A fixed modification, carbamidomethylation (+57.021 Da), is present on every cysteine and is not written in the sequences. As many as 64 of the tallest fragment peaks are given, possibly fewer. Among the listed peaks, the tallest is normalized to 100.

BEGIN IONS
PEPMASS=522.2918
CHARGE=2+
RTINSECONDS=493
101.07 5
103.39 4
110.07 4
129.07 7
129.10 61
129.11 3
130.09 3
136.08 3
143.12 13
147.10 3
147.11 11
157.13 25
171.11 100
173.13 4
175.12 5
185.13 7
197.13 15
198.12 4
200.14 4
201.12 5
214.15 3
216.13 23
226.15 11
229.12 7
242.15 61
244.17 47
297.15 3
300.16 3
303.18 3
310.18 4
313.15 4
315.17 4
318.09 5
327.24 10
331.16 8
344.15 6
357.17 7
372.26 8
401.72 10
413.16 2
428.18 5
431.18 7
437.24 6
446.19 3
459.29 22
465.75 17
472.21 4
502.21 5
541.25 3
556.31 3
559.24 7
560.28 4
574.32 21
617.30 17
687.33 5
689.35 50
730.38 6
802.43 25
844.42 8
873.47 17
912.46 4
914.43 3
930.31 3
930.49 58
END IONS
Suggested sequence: IGALDDSKPK, 99%
Share of listed intensity explained: 82% | Bond coverage: 9 of 9 | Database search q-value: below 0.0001 | Neutral mass: 1042.569 Da | Residues whose order the peaks leave open: none
Marked peaks:
101.07	int GA-CO
129.07	int GA
129.10	y1-H2O
130.09	y1-NH3
143.12	a2
147.11	y1
157.13	int AL-CO
171.11	b2
185.13	int AL
198.12	int SK-H2O
201.12	int LD-CO
214.15	a3
216.13	int SK
226.15	y2-H2O
229.12	int LD
242.15	b3
244.17	y2
300.16	int ALD
313.15	int DSK-H2O
318.09	int DDS
331.16	int DSK
344.15	int LDD
357.17	int GALD
372.26	y3
401.72	y7++
431.18	int LDDS
437.24	y8++
446.19	int DDSK
459.29	y4
465.75	y9++
556.31	y5-H2O
574.32	y5
689.35	y6
802.43	y7
873.47	y8
930.49	y9

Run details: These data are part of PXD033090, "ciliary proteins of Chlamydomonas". This sample is of Chlamydomonas reinhardtii origin. The sample: strain: 21gr (CC-1690, mt+); genotype: wild type; material: cilia. Cleavage enzyme: trypsin. Fragmentation was carried out by HCD, with Q Exactive HF as the instrument.